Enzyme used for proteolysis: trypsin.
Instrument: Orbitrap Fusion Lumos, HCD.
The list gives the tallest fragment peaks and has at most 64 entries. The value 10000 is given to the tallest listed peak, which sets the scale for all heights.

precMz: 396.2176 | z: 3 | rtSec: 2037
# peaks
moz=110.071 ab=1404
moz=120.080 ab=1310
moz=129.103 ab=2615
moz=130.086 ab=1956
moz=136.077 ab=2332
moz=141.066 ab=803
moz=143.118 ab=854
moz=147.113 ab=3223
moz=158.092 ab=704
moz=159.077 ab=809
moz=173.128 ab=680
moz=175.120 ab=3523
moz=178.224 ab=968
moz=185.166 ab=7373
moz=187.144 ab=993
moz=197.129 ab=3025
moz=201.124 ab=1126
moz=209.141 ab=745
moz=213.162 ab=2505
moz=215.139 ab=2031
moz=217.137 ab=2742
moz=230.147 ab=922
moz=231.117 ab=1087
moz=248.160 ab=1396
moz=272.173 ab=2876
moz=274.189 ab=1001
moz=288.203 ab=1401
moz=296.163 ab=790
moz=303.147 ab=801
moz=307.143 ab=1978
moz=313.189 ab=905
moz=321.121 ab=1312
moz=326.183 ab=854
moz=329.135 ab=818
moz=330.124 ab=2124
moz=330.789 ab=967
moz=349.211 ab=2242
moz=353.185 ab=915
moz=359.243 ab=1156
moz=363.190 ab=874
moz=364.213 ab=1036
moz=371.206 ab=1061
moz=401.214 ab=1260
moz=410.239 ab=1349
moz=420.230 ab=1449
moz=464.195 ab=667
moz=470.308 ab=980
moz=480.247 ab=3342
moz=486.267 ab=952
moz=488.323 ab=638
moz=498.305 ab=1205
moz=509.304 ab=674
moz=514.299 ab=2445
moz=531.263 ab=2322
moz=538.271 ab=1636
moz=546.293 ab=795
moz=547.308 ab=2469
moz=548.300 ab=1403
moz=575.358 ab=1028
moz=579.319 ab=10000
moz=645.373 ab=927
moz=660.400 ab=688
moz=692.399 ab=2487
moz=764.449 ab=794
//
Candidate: GEHVLHLEPR
Confidence: 90%
Molecular formula: C52H83N17O15
Monoisotopic mass: 1185.6255 Da
Mass error: +4.6 ppm
Share of listed intensity explained: 14%
Backbone bonds with an ion: 6 of 9
Neutral mass: 1185.631 Da
Order not fixed by the main ion series: G1-V4
Interpreted peaks: 110.071 [immonium H], 158.092 [y1-NH3], 159.077 [a2], 175.120 [y1], 272.173 [y2], 326.183 [y5 2+], 401.214 [y3], 514.299 [y4], 764.449 [y6]
Probable co-eluting peptide: VIVMTTK, 2+, precursor 396.24. Ions: 147.113 [y1], 213.162 [b2], 248.160 [y2], 349.211 [y3], 480.247 [y4], 579.319 [y5], 692.399 [y6]